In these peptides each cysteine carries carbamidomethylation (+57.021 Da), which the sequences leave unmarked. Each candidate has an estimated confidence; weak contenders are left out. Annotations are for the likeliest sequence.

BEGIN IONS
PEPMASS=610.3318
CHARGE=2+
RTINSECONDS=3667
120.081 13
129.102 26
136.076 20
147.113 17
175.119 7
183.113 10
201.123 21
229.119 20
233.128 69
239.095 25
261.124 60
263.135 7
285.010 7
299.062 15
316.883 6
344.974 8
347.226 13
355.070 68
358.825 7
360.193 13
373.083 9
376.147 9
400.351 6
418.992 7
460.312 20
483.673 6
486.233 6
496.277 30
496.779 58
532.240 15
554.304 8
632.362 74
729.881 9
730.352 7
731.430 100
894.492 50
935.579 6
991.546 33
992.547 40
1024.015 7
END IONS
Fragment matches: 129.10 -> y1-18, 136.08 -> imm Y, 147.11 -> y1, 201.12 -> a2, 229.12 -> b2, 233.13 -> int(PY-28), 261.12 -> int(PY), 347.23 -> y3, 360.19 -> int(PYV), 460.31 -> y4, 496.28 -> y9^2, 532.24 -> int(PYVGD), 632.36 -> y6, 731.43 -> y7, 894.49 -> y8, 991.55 -> y9, 992.55 -> y9 M+1
Interpretation: IDPYVGDISLK, almost certain, 99%
Elemental formula: C56H90N12O18; Theoretical neutral mass: 1218.6496 Da; Intensity explained: 67%; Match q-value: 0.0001; Taxon: Mus musculus; Measured neutral mass: 1218.649 Da; Stretches of unproven order: I1-D2, G6-D7, S9-L10

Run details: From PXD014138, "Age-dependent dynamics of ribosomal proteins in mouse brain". The sample under study is from Mus musculus. Ribosome-enriched fractions briefly run into 1D SDS gel, reduced (DTT), alkylated (iodoacetamide), in-gel trypsin digested; nano-LC on 500 mm x 75 µm C18 column (Ultimate 3000) with Orbitrap Fusion, DDA and DIA acquisition. The peptides result from digestion with trypsin. Data were collected on Orbitrap Fusion.